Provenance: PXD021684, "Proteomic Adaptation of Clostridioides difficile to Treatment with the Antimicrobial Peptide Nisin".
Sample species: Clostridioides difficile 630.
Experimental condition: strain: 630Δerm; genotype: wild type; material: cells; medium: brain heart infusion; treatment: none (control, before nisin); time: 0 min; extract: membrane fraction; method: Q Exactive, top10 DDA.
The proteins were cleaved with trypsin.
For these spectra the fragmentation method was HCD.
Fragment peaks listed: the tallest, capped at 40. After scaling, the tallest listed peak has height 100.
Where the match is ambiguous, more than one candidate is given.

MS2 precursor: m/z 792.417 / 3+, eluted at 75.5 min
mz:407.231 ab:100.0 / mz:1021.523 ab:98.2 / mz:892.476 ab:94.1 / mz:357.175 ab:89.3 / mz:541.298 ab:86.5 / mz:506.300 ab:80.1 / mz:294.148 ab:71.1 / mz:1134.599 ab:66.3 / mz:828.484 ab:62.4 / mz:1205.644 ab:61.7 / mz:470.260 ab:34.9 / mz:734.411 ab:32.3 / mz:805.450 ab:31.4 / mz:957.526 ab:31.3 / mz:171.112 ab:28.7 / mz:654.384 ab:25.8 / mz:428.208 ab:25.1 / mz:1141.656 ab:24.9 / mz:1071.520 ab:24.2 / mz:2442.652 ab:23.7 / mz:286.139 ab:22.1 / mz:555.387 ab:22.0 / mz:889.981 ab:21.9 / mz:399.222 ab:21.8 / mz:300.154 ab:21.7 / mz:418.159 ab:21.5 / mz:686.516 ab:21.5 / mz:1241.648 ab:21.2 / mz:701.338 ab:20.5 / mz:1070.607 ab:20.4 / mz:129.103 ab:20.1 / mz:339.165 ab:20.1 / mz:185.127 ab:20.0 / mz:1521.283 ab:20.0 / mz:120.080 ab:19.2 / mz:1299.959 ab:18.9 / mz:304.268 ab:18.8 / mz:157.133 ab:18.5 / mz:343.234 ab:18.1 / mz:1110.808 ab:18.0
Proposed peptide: ADIGIAIGSGTDVAIESADIVLM[+15.9949]K 0.99
Theoretical neutral mass: 2374.2301 Da; Matched intensity: 83%; Backbone bonds with an ion: 15 of 23; Species: Clostridioides difficile
Marked peaks:
y1-H2O: 129.103
internal IA-CO: 157.133
internal IG: 171.112
internal IA: 185.127
internal DIG: 286.139
y2: 294.148
b3: 300.154
b4-H2O: 339.165
y3-CH4SO: 343.234
b4: 357.175
internal DIGI: 399.222
y3: 407.231
b5: 470.260
y4: 506.300
b6: 541.298
y5-CH4SO: 555.387
b7: 654.384
y6: 734.411
y7: 805.450
y8-CH4SO: 828.484
y8: 892.476
y9-CH4SO: 957.526
y9: 1021.523
y10-CH4SO: 1070.607
b12: 1071.520
y10: 1134.599
y11: 1205.644
b14: 1241.648